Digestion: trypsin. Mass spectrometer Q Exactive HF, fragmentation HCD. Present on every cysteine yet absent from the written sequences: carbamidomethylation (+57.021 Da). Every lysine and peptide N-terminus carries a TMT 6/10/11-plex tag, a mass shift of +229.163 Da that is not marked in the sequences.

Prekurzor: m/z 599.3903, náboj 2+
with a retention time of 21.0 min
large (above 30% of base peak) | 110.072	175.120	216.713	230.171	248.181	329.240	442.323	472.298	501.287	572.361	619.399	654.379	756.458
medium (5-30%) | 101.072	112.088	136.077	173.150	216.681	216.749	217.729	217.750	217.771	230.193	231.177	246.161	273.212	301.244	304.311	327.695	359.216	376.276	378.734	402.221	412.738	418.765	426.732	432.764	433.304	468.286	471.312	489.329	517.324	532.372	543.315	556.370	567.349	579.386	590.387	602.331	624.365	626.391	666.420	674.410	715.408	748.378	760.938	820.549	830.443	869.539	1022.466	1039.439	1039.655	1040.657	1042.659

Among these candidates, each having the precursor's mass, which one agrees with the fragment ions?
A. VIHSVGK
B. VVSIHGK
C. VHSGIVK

Selected: A, VIHSVGK.

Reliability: 99%
Ion assignments: 110.07 (Imm-H) | 230.17 (cleaved tag) | 301.24 (a1) | 329.24 (b1) | 376.28 (y1) | 378.73 (y5^2) | 433.30 (y2) | 442.32 (b2) | 532.37 (y3) | 579.39 (b3) | 590.39 (p-H2O^2) | 619.40 (y4) | 666.42 (b4) | 756.46 (y5) | 869.54 (y6)